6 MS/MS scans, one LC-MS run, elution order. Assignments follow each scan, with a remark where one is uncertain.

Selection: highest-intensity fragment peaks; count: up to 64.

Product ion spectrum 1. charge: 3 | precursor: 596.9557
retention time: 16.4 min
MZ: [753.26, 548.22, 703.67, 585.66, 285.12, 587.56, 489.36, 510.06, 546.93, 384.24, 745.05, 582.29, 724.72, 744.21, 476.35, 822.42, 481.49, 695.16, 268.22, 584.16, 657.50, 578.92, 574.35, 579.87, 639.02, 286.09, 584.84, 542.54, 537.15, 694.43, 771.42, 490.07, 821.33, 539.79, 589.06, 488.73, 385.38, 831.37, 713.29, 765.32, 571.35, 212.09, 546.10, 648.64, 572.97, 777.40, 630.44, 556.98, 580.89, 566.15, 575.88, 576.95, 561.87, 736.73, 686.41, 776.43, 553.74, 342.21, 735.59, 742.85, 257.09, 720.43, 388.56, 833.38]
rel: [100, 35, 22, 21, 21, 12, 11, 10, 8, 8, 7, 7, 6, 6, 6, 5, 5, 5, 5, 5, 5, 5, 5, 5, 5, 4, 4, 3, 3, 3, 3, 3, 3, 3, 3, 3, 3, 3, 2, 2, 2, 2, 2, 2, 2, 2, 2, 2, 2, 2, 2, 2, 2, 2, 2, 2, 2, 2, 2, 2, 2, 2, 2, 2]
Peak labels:
y5+ 476.35
y10++ 510.06
y11++ 574.35
y13++ 703.67
y15+++ 548.22
b2+ 285.12
b3+ 384.24
b6+ 771.42
y14++ or b6-H2O+ 753.26
b3+ iso1 385.38
Suggested sequence: FHVEEEGKGKD(+57.02)ASGNK (55%); alternatively FHVEEEGKGK(+57.02)DASGNK (15%)

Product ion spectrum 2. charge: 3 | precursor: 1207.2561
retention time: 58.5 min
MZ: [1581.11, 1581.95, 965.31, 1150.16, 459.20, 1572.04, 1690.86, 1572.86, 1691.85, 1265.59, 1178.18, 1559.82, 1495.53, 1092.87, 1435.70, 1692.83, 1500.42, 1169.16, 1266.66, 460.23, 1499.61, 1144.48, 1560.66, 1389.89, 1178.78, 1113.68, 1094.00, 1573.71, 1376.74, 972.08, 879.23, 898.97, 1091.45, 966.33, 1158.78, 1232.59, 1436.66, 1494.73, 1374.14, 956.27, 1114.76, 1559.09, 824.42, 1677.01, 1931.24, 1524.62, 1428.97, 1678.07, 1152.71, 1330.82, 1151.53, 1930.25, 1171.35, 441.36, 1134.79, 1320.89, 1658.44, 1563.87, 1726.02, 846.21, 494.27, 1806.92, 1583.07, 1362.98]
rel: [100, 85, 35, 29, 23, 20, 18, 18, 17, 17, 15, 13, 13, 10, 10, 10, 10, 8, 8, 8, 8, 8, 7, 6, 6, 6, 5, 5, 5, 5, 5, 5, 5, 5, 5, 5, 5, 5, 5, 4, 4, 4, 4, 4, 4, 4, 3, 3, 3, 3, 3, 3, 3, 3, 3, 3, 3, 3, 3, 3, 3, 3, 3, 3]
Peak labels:
y5+ 459.20
y12+ 1265.59
y17+ 1806.92
y20++ 1092.87
y28++ 1559.82
y31+++ 1150.16
b10+ 1091.45
b13+ 1435.70
b15+ 1677.01
b17++ 965.31
b20++ 1113.68
b21++ 1178.18
b28++ 1581.11
y5-H2O+ 441.36
y11-NH3+ 1151.53
y13-H2O+ 1376.74
b21-H2O++ 1169.16
y5+ iso1 460.23
y12+ iso1 1266.66
b13+ iso1 1436.66
b15+ iso1 1678.07
Suggested sequence: GDNQSPIELHTKDIKHDPSLQ(+0.98)PWSASYDPGSAK (45%); alternatively GDNQSPIELHTKDIKHDPSLQPWSASYDPGSAK selected as M+1 (35%)

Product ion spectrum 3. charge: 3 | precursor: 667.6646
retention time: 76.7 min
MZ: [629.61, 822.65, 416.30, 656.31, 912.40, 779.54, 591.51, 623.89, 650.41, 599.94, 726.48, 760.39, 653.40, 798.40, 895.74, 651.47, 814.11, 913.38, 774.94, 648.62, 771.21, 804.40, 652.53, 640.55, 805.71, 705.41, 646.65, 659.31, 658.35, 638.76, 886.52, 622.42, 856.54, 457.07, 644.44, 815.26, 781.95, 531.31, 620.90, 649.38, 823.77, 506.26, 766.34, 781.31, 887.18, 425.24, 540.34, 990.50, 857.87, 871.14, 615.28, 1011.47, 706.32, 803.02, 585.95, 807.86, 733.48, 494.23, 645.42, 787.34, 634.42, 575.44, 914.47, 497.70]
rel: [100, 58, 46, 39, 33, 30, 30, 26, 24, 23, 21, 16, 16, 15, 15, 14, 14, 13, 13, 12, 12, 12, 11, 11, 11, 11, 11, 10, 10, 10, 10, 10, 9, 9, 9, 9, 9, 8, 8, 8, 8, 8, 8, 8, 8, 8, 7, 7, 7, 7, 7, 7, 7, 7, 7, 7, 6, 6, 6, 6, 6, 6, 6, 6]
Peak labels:
y3+ 425.24
y4+ 540.34
y6+ 798.40
y7+ 912.40
y8+ 1011.47
y8++ 506.26
y13++ 822.65
y14++ 886.52
y15+++ 629.61
b7+ 804.40
b8+ 990.50
y6-NH3+ 781.31
b7-NH3+ 787.34
b6+ or y11++ 705.41
y7+ iso1 913.38
Suggested sequence: DNKSFLVWVNEEDHLR (99%)
Mods: none
Precursor mass error: -1.6 ppm
Protein match: Creatine kinase M-type (Ckm, P07310)
Taxon: Mus musculus
Cleavage: one end was not made by the enzyme

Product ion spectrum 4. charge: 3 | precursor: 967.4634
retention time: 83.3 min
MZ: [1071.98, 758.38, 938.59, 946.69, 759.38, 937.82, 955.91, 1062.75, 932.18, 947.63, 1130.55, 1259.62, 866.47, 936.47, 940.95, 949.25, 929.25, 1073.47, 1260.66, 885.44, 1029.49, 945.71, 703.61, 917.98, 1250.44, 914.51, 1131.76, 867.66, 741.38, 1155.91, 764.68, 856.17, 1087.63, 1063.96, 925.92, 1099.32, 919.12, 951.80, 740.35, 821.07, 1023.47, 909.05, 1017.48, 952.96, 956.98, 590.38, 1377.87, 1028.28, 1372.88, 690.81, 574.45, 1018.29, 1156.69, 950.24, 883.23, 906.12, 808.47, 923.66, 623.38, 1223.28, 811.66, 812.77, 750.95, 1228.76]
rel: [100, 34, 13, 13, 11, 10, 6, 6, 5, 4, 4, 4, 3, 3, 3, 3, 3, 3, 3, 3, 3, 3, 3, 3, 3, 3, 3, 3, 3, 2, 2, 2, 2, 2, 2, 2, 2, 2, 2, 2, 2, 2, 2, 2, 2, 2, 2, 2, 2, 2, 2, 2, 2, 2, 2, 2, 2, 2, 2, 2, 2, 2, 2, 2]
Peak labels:
y7+ 866.47
y8+ 1029.49
y9+ 1130.55
y10+ 1259.62
y17++ 1071.98
b7+ 758.38
b14++ 821.07
b17++ 1017.48
b7-H2O+ 740.35
b7-NH3+ 741.38
b10-H2O+ 1087.63
b7+ iso1 759.38
y10+ iso1 1260.66
Suggested sequence: LATDKNDPHLC(+57.02)DFIETYYLSEQVK selected as M+1 (20%); alternatively LATDKN(+0.98)DPHLC(+57.02)DFIETYYLSEQVK (5%)

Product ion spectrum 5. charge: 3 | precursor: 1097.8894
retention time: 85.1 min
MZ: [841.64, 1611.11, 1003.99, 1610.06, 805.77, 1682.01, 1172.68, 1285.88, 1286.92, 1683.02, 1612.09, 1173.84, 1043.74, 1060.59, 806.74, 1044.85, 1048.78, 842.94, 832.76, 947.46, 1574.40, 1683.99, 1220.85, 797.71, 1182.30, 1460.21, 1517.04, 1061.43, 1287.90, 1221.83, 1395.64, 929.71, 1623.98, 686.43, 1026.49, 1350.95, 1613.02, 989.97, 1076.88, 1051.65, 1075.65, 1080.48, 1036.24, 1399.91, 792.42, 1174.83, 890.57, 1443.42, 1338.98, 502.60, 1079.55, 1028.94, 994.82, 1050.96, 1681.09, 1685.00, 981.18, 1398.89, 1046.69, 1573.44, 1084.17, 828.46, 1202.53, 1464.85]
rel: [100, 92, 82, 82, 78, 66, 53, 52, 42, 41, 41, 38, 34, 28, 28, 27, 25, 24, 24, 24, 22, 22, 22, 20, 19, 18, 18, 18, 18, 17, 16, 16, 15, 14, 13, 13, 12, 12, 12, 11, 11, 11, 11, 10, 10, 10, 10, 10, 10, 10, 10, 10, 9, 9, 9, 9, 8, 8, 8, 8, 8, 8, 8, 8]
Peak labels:
y4+ 502.60
y6+ 686.43
y8+ 929.71
y9+ 1043.74
y10+ 1172.68
y11+ 1285.88
y12+ 1398.89
y14+ 1610.06
y14++ 805.77
y15+ 1681.09
y19++ 1036.24
y30++ 1611.11
b13+ 1350.95
b15+ 1464.85
b18++ 890.57
b19++ 947.46
b20++ 1003.99
b21++ 1060.59
b23++ 1182.30
b28++ 1460.21
b29++ 1517.04
b30++ 1573.44
b21-H2O++ 1051.65
b16-H2O++ or y7-H2O+ 797.71
y9+ iso1 1044.85
y10+ iso1 1173.84
y11+ iso1 1286.92
Suggested sequence: AKYGKDATN(+0.98)VGDEGGFAPNILENNEALELLK (65%)

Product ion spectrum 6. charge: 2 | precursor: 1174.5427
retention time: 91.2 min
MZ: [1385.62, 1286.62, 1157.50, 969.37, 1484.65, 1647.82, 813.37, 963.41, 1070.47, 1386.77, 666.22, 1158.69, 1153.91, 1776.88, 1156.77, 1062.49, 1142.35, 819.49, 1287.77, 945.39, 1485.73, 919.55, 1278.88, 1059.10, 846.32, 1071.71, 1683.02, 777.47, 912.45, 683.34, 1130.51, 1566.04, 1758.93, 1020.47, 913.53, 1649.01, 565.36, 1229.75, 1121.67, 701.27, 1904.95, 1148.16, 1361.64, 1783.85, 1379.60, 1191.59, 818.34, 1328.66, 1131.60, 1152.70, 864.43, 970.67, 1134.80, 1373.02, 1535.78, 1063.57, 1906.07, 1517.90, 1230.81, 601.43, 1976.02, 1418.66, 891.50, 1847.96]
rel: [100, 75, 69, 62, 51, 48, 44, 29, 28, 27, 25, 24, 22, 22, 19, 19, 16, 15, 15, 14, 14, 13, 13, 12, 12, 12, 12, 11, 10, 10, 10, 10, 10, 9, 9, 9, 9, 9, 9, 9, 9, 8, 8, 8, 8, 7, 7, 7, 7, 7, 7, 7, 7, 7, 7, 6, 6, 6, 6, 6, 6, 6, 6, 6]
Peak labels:
y4+ 565.36
y5+ 666.22
y6+ 813.37
y7+ 912.45
y8+ 969.37
y9+ 1070.47
y10+ 1157.50
y11+ 1286.62
y12+ 1385.62
y13+ 1484.65
y14+ 1647.82
y15+ 1776.88
y16+ 1847.96
y17+ 1904.95
y18+ 1976.02
b7+ 701.27
b8+ 864.43
b9+ 963.41
b10+ 1062.49
b11+ 1191.59
b13+ 1379.60
b15+ 1535.78
b17+ 1783.85
b7-H2O+ 683.34
b8-H2O+ 846.32
b9-H2O+ 945.39
b13-H2O+ 1361.64
b14-H2O+ 1418.66
b10+ iso1 1063.57
y10+ iso1 1158.69
y11+ iso1 1287.77
y12+ iso1 1386.77
y13+ iso1 1485.73
y14+ iso1 1649.01
y17+ iso1 1906.07
Suggested sequence: WGEAGAEYVVESTGVFTTME(+57.02)K (35%); alternatively WGEAGAEYVVESTGVFTTM(+57.02)EK (30%); alternatively WGEAGAEYVVESTGVFTTMEK(+57.02) (10%)

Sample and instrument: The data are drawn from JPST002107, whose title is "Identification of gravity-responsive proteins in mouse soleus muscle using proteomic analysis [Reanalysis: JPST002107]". The material is from Mus musculus. Soleus muscle proteins, apparently split into soluble and insoluble fractions, tryptic digestion, LC-MS/MS data-dependent acquisition on LTQ Orbitrap Elite; Mascot search against UniProt, 1% FDR; label-free quantification in Progenesis. Protease used: trypsin. Fragmentation was carried out by CID, with LTQ Orbitrap Elite as the instrument. Fragment m/z values are accurate only to about 0.5.